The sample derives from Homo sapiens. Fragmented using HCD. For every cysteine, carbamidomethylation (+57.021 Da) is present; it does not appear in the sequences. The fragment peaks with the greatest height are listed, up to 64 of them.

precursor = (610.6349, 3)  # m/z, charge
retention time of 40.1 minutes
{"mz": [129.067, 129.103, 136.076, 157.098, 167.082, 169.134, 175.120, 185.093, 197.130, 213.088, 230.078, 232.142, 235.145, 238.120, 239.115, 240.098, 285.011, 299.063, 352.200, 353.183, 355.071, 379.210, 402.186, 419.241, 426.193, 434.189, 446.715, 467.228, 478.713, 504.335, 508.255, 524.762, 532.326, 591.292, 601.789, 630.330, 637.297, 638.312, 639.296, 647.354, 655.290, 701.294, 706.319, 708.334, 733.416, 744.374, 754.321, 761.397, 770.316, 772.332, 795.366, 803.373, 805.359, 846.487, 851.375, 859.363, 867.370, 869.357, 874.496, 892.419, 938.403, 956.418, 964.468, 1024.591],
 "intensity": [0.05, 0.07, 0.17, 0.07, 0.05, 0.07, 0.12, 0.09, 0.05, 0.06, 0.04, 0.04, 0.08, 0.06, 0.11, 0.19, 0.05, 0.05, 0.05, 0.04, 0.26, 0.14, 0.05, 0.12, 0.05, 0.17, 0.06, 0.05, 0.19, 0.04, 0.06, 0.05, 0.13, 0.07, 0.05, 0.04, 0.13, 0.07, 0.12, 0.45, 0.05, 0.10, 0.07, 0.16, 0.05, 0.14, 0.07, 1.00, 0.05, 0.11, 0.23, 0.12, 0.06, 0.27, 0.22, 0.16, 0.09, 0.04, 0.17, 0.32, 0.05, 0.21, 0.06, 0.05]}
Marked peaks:
Y immonium	136.076
internal-PS-CO	157.098
internal-PS-H2O	167.082
y1	175.120
internal-PS	185.093
internal-DN	230.078
b3	419.241
y8-CH4SO^2	446.715
y3	467.228
y8^2	478.713
a4	504.335
b4	532.326
b5-NH3	630.330
y5-CH4SO	637.297
b5	647.354
y5	701.294
y6-CH4SO	708.334
b6-NH3	744.374
y6-H2O	754.321
b6	761.397
y6	772.332
y7-CH4SO	795.366
y7	859.363
y8-CH4SO	892.419
y8-H2O	938.403
y8	956.418
Shortlist: {"RVYLDNLPSASM(ox)YER": "secure, 99%"}
Modifications: oxidation on M12; Calculated mass: 1828.8778 Da; Bonds covered: 10 of 14; Protein match: Peptidylprolyl isomerase domain and WD repeat-containing protein 1 (PPWD1, Q96BP3); Protein positions: 71-85; Measured neutral mass: 1828.883 Da
Probable co-eluting peptide: QQLPDMEFGR [z=2] - y2 232.142, y3 379.210, y4 508.255, y5 639.296, y7 851.375